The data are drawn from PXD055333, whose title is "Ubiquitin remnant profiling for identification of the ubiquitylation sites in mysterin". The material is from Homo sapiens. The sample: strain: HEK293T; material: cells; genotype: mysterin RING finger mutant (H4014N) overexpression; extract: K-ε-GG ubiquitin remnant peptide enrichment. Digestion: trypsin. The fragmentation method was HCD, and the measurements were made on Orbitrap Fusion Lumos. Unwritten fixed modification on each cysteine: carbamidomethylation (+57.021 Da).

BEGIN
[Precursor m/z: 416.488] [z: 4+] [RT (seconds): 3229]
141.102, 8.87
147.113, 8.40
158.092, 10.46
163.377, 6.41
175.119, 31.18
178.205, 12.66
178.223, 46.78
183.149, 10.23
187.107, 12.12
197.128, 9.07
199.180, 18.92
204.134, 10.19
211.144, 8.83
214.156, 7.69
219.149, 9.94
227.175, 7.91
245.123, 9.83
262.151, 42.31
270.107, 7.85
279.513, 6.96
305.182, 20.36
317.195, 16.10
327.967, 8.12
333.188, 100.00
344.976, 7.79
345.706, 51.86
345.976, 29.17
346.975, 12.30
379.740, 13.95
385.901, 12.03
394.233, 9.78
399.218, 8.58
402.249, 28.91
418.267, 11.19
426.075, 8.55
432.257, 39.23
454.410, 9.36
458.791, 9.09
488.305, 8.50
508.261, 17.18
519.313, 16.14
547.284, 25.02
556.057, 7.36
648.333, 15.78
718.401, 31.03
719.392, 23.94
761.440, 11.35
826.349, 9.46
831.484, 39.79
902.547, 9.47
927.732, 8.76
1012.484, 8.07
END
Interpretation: HGK[+114.0429]APILIATDVASR, probability 0.99
PTMs: a diglycine remnant of ubiquitin on K3
Molecular formula: C72H123N23O22
Bond coverage: 9 of 14
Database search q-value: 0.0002
Source protein: Probable ATP-dependent RNA helicase DDX5 (DDX5, P17844)
Taxon: Homo sapiens
Interpreted peaks: y1-NH3 = 158.092 | y1 = 175.119 | y2-NH3 = 245.123 | y2 = 262.151 | y3 = 333.188 | y4 = 432.257 | b4 = 508.261 | y5 = 547.284 | y6 = 648.333 | b6 = 718.401 | b7 = 831.484